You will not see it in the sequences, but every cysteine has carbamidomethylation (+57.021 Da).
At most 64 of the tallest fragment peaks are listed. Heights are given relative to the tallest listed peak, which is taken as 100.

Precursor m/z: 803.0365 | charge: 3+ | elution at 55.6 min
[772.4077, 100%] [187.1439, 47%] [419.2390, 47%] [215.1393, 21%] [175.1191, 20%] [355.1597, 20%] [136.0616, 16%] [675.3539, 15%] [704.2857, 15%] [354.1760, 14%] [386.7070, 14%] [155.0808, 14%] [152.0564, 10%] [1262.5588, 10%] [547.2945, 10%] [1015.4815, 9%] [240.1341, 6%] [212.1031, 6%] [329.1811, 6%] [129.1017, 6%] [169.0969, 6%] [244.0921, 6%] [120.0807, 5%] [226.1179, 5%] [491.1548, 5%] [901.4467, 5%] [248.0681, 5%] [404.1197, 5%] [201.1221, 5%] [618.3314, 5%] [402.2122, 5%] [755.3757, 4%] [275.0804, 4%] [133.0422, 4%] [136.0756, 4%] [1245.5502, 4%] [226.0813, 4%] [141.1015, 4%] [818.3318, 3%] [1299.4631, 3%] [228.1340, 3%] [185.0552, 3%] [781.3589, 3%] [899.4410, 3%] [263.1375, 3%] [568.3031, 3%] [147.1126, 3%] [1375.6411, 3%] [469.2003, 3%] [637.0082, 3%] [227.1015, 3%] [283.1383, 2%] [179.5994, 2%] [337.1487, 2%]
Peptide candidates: {"TLNPAADSFDISCNEPGAQPFR": 0.99}
PTMs: only the fixed ones; Formula: C103H155N29O36S; Calculated monoisotopic mass: 2406.0910 Da; Explained intensity: 85%; Backbone bonds with an ion: 13 of 21; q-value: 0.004; Protein: Cathelicidin antimicrobial peptide (Camp, P51437); Protein positions: 110-131; Specificity: one end was not made by the enzyme; Order not shown by the fragments: T1-L2, P4-A6, D7-D10, S12-C13, P20-F21
Interpreted peaks:
mz,ion
120.0807,imm. F
133.0422,imm. C(cam)
141.1015,int PA-CO
155.0808,int PG
169.0969,int PA
175.1191,y1
187.1439,a2
201.1221,int IS
212.1031,int NP
215.1393,b2
226.0813,int NE-H2O
226.1179,int QP
227.1015,int EP
228.1340,int LN
240.1341,int PAA
244.0921,int NE
248.0681,int SC
275.0804,int CN
283.1383,int NPA
329.1811,b3
354.1760,int NPAA
355.1597,int PAAD
386.7070,y7++
402.2122,y3-NH3
404.1197,int CNE
419.2390,y3
491.1548,int SCNE
547.2945,y4
568.3031,b6
618.3314,y5
675.3539,y6
755.3757,y7-NH3
772.4077,y7
901.4467,y8
1015.4815,y9
1245.5502,y11-NH3
1262.5588,y11
1375.6411,y12

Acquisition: Sample from Mus musculus. The study tests whether the sulforaphane complex SFX-01 inhibits hyperactive Shp2 in a Ptpn11 D61G mouse model of Noonan syndrome. For phosphoproteomics, CD11b+ myeloid bone marrow cells from wild-type or Ptpn11 D61G heterozygous mice were treated with PBS or 10 µM SFX-01 for 2 h, and their phosphopeptides were profiled. Experimental condition: material: CD11b+ myeloid bone marrow cells; genotype: Ptpn11 D61G heterozygous; time: 2 h; medium: serum-free medium; extract: TiO2-enriched phosphopeptides. Proteins were proteolysed with trypsin. The peptides were measured on Q Exactive.